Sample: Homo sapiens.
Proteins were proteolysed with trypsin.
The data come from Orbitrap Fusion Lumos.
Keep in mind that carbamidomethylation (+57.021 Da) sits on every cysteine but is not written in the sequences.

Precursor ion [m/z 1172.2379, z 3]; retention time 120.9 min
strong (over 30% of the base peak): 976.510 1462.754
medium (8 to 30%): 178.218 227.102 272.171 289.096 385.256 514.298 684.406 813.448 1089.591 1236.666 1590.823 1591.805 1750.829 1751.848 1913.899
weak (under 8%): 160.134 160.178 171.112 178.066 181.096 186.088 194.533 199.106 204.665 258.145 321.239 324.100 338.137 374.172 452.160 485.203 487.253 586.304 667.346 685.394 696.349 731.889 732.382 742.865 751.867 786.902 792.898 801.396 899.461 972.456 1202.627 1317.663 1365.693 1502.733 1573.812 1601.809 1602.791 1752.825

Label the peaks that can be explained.
272.171 is y(2) +PR, 385.256 is y(3) +L, 514.298 is y(4) +E, 684.406 is y(6) +GL, 813.448 is y(7) +E, 976.510 is y(8) +Y, 1089.591 is y(9) +L, 1236.666 is y(10) +F, 1365.693 is y(11) +E, 1462.754 is y(12) +P, 731.889 is y(12)++, 1590.823 is y(13) +Q, 1750.829 is y(14) +C, 1913.899 is y(15) +Y, 171.112 is b(2) +VA, 258.145 is b(3) +S, 1202.627 is b(12), 1317.663 is b(13) +D, 1502.733 is b(15) +GQ, 751.867 is b(15)++, 1601.809 is b(16) +V, 801.396 is b(16)++, 1573.812 is y(13)-NH3, 786.902 is y(13)-H2O++, 742.865 is b(15)-H2O++, 792.898 is b(16)-NH3++, 186.088 is GQ internal, 199.106 is PE-CO internal, 227.102 is PE internal, 289.096 is CQ internal, 324.100 is YC internal, 374.172 is PEF internal, 452.160 is YCQ internal, 487.253 is PEFL internal

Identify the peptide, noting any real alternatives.
VASTTATALKEEDGQVYCQPEFLYEGLELPR
How sure: almost certain, 99%

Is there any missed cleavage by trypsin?
Uncut after K10; total 1.

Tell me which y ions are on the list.
y2, y3, y4, y6, y7, y8, y9, y10, y11, y12, y13, y14 and y15.

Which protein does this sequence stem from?
Beta,beta-carotene 15,15'-dioxygenase (BCO1, Q9HAY6), residues 378 to 408.

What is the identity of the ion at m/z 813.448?
m/z 813.448: y(7), the last 7 residues (EGLELPR), charge 1+.